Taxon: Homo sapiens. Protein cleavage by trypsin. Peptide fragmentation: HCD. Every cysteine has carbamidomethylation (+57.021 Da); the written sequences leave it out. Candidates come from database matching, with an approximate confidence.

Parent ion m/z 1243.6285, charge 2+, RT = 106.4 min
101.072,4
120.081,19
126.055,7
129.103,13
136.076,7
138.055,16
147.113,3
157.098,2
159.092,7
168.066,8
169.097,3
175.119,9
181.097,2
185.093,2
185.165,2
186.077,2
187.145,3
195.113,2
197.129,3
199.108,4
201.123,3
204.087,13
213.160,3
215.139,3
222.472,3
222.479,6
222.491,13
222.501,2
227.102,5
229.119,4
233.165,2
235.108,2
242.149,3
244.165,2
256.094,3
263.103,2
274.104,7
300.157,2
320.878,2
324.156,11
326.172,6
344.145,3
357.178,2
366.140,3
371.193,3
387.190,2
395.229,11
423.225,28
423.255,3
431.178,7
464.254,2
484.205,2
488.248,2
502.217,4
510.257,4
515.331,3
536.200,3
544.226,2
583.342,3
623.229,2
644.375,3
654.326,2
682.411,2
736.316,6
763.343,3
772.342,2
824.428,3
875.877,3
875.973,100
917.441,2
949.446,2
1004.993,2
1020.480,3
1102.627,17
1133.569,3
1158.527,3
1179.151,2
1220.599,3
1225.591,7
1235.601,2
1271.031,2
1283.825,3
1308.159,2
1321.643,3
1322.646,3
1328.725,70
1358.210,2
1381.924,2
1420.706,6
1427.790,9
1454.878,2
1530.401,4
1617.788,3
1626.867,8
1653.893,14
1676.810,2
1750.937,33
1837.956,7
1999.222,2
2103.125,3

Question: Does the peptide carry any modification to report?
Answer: No, nothing to report.

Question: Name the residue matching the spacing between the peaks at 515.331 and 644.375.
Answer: Gap of 129.044 observed, consistent with residue mass 129.043 for glutamate (E).

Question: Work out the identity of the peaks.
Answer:
- 120.08: imm F
- 157.10: internal-SP-28
- 175.12: y1
- 181.10: internal-PT-18
- 185.09: internal-SP
- 195.11: internal-PP
- 197.13: internal-VP
- 199.11: internal-PT
- 201.12: internal-DL-28
- 227.10: internal-PE
- 229.12: internal-DL
- 235.11: internal-FS
- 256.09: b3-18
- 263.10: internal-DF
- 274.10: b3
- 324.16: internal-PPE
- 326.17: internal-PEV
- 344.15: internal-DLD
- 357.18: internal-LEN
- 387.19: b4
- 423.23: internal-PPEV
- 431.18: internal-SDLD
- 484.21: b5-18
- 502.22: b5
- 515.33: y4
- 644.38: y5
- 736.32: b7
- 875.97: y15(2+)
- 1102.63: y9
- 1158.53: b11
- 1328.73: y11
- 1427.79: y12
- 1653.89: y14
- 1750.94: y15
- 1837.96: y16

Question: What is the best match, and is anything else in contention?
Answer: ASDLDFSPPEVPEPTFLENLLR
P(correct): 99%

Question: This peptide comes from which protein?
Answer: Protein MANBAL (MANBAL, Q9NQG1), residues 2 to 23.

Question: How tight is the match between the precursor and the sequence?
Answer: The m/z should be 1243.6261 in theory, so the error is +1.9 ppm.

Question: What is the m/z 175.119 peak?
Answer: Peak at m/z 175.119, assigned y1: the last residue (R), charge 1+.